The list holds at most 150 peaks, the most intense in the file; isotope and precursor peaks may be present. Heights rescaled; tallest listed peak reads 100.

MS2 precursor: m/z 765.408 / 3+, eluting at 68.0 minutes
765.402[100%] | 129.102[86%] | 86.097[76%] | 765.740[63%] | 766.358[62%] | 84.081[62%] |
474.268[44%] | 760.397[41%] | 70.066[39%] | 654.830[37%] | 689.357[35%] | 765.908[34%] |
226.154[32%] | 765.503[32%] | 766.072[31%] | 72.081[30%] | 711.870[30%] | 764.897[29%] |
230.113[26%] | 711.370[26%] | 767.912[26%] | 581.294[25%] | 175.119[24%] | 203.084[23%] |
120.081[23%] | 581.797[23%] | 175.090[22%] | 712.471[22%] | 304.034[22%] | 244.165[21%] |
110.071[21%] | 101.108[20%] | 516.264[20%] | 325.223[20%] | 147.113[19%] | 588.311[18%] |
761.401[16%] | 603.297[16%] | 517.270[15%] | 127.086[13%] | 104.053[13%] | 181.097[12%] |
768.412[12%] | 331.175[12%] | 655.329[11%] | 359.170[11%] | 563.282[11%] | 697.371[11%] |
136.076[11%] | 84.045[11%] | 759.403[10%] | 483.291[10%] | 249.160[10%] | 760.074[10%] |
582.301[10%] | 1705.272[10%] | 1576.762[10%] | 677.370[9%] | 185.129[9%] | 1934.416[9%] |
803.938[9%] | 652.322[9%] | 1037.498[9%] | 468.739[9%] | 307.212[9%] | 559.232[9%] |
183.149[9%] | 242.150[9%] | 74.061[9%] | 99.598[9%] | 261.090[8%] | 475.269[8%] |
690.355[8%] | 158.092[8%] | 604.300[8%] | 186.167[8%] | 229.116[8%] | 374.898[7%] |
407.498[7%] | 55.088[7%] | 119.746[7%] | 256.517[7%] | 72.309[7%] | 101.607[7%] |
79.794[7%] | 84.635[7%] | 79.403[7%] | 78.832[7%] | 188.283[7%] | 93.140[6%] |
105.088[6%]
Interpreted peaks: precursor³⁺ (765.40), imm(L/I) (86.10), precursor³⁺ 13C (765.74), imm(K-NH3) (84.08), y4 (474.27), y7 (760.40), imm(P) (70.07), b13²⁺ (654.83), y6 (689.36), b2 (226.15), precursor³⁺ 13C2 (766.07), imm(V) (72.08), b14²⁺ 13C (711.87), b14²⁺ (711.37), b15²⁺ (767.91), b12²⁺ (581.29), y1 (175.12), imm(F) (120.08), b12²⁺ 13C (581.80), imm(H) (110.07), a1 (101.11), b3 (325.22), y5 (588.31), y7 13C (761.40), b15²⁺ 13C (768.41), b13²⁺ 13C (655.33), precursor-H2O³⁺ (759.40), b5 (483.29), b12²⁺ 13C2 (582.30), int(LA) (185.13), b9²⁺ (468.74), b3-H2O (307.21), b5²⁺ (242.15), imm(T) (74.06), y4 13C (475.27), y20³⁺ (690.36), y1-NH3 (158.09)
Best candidate: KPVSAVC[Carbamidomethyl]HGPGAFILATNPTTR (prob. 0.99)
Elemental formula: C101H164N30O29S
Calculated mass: 2293.2001 Da
Intensity explained: 55%
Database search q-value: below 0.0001
Taxon: Cryptococcus neoformans
Order not shown by the fragments: K1-P2, S4-A5, V6-G9, P10-A12, P19-T21

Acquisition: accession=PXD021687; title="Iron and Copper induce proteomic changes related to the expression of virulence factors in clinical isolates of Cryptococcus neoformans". In terms of species, the sample is from Cryptococcus neoformans VNI. The sample: strain: clinical isolate 2807 (VNI); material: cytoplasmic protein extract of yeast cells; medium: minimal medium. The peptides result from digestion with trypsin. Instrument = Q Exactive HF.